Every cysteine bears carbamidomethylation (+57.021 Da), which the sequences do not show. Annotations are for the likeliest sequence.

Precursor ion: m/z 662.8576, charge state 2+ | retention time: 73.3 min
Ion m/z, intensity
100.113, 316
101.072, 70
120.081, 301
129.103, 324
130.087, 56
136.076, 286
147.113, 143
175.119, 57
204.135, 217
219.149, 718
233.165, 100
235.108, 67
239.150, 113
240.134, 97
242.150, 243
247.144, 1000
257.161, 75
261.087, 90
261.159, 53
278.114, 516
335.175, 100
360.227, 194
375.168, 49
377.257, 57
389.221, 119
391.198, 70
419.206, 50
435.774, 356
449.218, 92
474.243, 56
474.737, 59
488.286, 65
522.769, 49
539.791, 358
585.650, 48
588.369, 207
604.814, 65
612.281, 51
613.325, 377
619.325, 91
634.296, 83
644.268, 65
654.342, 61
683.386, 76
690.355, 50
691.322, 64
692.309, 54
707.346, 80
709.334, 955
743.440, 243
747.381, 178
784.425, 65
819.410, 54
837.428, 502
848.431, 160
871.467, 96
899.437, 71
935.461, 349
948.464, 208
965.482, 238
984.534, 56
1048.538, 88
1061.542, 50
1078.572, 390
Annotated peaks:
147.113 → y1 +K
204.135 → y2 +G
335.175 → y3 +M
449.218 → y4 +N
612.281 → y5 +Y
709.334 → y6 +P
837.428 → y7 +K
965.482 → y8 +Q
1078.572 → y9 +L
539.791 → y9^2
613.325 → y10^2 +F
247.144 → b2 +VF
360.227 → b3 +L
488.286 → b4 +Q
129.103 → y1-18
130.087 → y1-17
692.309 → y6-17
948.464 → y8-17
474.737 → y8-17^2
1061.542 → y9-17
604.814 → y10-17^2
219.149 → a2
654.342 → parent-17^2
233.165 → int. FL-28
242.150 → int. LQ
257.161 → int. QK
261.159 → int. FL
375.168 → int. PYN
389.221 → int. FLQ
101.072 → Imm-Q
120.081 → Imm-F
136.076 → Imm-Y
First choice: VFLQKPYNMGK, probability 99%
Formula: C62H97N15O15S | Calculated monoisotopic mass: 1323.7009 Da | Order taken from the database: none
Probably co-isolated: YNISTGASIM[Oxidation]PR (2+), giving y1 175.119, b2 278.114, b3 391.198, y3 419.206, y5 619.325, y7 747.381, y8 848.431, y9 935.461

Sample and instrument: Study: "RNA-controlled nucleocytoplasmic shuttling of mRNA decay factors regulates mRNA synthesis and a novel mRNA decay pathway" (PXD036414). The sample was obtained from Saccharomyces cerevisiae. Sample conditions: treatment: anti-FLAG pull-down (bait Xrn1-FLAG); extract: SDS-PAGE in-gel tryptic digest. Proteins were subjected to digestion with trypsin. Spectra were acquired by HCD fragmentation; the instrument was Q Exactive.